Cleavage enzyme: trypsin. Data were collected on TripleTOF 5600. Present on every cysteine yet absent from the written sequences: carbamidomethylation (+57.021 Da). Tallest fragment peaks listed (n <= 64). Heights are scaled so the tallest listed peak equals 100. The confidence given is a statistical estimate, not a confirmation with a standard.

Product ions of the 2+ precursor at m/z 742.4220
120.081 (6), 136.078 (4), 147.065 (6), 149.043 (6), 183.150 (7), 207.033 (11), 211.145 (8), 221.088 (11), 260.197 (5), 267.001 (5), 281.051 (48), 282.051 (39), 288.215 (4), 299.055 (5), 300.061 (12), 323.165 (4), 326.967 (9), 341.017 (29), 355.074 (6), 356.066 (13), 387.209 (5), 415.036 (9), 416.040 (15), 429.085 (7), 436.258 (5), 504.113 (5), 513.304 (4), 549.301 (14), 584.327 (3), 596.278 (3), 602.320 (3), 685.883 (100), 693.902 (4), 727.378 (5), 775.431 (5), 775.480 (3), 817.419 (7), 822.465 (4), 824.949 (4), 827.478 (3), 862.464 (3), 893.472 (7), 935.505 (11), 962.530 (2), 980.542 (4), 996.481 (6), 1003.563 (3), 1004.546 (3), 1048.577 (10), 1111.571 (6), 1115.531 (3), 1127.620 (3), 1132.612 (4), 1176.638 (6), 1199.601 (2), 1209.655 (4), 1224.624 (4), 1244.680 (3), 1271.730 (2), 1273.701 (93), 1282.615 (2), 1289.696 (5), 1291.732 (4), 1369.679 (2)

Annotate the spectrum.
260.197 (y2 +IK), 549.301 (y5 +ASM), 775.480 (y7 +LL), 935.505 (y8 +C), 1048.577 (y9 +L), 1176.638 (y10 +Q), 1273.701 (y11 +P), 685.883 (y12²⁺ +P), 211.145 (b2 +IP), 436.258 (b4 +PQ), 822.465 (b7 +LCL), 1224.624 (b11), 183.150 (a2), 387.209 (internal LCL)

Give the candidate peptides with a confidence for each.
IPPQLCLLASMIK
Reliability: confident, 99%

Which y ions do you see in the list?
y2, y5, y7, y8, y9, y10, y11 and y12.

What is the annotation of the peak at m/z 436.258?
At m/z 436.258: b4, corresponding to the first 4 residues (IPPQ), charge 1+.